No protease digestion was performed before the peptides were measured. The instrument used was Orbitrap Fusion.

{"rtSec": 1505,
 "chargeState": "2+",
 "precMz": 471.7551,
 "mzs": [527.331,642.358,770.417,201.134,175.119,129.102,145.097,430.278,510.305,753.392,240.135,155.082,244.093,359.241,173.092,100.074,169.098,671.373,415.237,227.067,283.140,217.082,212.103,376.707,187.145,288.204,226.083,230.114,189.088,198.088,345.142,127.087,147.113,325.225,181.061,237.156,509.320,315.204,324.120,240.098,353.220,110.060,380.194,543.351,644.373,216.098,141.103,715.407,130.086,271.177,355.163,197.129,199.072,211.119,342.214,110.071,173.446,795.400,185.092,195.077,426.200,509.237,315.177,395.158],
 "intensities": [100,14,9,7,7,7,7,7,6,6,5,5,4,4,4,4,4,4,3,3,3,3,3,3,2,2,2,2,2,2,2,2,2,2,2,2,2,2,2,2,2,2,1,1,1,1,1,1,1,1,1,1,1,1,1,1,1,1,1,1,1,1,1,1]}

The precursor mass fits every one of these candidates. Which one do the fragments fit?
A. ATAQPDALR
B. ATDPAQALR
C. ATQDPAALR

C. b and y ions matched: 5 for A, 5 for B and 8 for C.

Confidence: 99%
Peak annotations: 175.12 y1; 288.20 y2; 359.24 y3; 430.28 y4; 527.33 y5; 642.36 y6; 770.42 y7; 173.09 b2; 271.18 y2-NH3; 342.21 y3-NH3; 510.31 y5-NH3; 753.39 y7-NH3; 376.71 y7-H2O^2+; 155.08 b2-H2O; 283.14 b3-H2O; 145.10 a2; 141.10 int. PA-CO; 169.10 int. PA; 212.10 int. TQ-H2O; 216.10 int. QD-CO; 230.11 int. TQ; 240.14 int. PAA; 244.09 int. QD; 345.14 int. TQD; 353.22 int. PAAL; 355.16 int. DPAA